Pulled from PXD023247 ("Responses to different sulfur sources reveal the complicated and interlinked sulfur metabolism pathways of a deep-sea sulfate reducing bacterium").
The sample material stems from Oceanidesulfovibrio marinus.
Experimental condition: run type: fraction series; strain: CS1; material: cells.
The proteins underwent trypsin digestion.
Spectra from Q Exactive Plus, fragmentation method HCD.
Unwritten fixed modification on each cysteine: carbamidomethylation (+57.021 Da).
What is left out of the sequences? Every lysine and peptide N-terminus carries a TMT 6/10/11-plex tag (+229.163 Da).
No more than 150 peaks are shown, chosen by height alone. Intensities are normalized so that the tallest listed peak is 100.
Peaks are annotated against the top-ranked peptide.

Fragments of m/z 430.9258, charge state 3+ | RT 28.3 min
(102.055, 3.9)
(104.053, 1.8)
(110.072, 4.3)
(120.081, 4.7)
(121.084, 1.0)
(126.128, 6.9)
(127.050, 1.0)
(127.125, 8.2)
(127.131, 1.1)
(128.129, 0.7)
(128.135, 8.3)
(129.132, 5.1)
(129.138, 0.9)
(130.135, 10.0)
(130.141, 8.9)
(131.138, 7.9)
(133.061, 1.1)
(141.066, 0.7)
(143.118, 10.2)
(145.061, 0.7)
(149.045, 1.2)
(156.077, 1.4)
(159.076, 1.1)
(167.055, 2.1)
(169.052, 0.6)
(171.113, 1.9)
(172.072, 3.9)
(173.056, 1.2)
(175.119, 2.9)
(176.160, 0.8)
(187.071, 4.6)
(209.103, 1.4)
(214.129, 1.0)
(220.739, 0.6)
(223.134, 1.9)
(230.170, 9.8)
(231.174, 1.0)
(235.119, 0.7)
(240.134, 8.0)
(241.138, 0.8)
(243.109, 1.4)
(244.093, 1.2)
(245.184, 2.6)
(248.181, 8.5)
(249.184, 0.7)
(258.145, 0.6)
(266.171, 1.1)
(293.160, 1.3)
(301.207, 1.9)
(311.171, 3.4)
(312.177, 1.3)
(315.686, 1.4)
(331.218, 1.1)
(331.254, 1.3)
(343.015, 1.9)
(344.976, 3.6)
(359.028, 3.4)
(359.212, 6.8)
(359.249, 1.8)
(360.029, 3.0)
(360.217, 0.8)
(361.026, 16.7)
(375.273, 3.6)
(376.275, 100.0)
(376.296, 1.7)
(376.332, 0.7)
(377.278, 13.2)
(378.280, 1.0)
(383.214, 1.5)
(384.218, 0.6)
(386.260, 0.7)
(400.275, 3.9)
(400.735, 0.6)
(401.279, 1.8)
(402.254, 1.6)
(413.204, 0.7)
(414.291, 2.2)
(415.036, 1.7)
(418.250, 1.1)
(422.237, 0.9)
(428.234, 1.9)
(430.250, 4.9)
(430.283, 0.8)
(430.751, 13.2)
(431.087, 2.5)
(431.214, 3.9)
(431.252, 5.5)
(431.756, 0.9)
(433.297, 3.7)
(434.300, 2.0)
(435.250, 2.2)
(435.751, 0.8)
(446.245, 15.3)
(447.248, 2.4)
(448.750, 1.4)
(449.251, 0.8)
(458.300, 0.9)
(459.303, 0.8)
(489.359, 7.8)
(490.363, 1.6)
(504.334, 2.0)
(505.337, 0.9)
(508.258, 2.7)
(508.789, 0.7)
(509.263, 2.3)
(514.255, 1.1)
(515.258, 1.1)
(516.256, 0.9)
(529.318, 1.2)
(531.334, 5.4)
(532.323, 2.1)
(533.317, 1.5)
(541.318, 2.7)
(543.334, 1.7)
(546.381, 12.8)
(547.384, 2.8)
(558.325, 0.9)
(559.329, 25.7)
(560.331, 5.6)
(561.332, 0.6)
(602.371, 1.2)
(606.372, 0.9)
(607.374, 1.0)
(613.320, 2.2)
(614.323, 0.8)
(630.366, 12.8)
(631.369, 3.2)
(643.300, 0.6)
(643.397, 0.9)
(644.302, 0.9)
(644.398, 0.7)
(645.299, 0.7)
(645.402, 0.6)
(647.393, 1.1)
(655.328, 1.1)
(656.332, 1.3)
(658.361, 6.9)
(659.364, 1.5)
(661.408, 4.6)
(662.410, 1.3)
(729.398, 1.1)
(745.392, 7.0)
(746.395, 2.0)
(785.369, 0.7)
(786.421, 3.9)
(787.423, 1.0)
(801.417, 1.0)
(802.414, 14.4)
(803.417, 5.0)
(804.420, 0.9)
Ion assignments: y1+ 376.275, y2+ 489.359, y2++ 245.184, y3+ 546.381, y4+ 661.408, b1+ 359.212, b2+ 446.245, b3+ 559.329, b4+ 630.366, b5+ 745.392, b6+ 802.414, y1-NH3+ 359.249, y4-H2O+ 643.397, b2-H2O+ 428.234, b3-H2O+ 541.318, a1+ 331.218, a2+ 418.250, a3+ 531.334, a4+ 602.371, internal GI-CO 143.118, internal DG-CO 145.061, internal AD-CO 159.076, internal GI 171.113, internal DG 173.056, internal AD 187.071, internal ADG 244.093, imm. E 102.055, cleaved tag 230.170, tag reporter 126.128, tag reporter 127.125, tag reporter 127.131, tag reporter 128.129, tag reporter 128.135, tag reporter 129.132, tag reporter 129.138, tag reporter 130.135, tag reporter 130.141, tag reporter 131.138, cleaved tag M+1 231.174, b1+ M+1 360.217, y1+ M+1 377.278, y1+ M+2 378.280, b2+ M+1 447.248, y2+ M+1 490.363, y3+ M+1 547.384, b3+ M+1 560.331, b3+ M+2 561.332, b4+ M+1 631.369, y4-H2O+ M+1 644.398, y4+ M+1 662.410, b5+ M+1 746.395, b6+ M+1 803.417, b6+ M+2 804.420
Proposed sequence: ESLADGIK
How sure: near certain
Calculated mass: 1289.7597 Da
Share of listed intensity explained: 64%
Taxon: Oceanidesulfovibrio marinus
Order taken from the database: none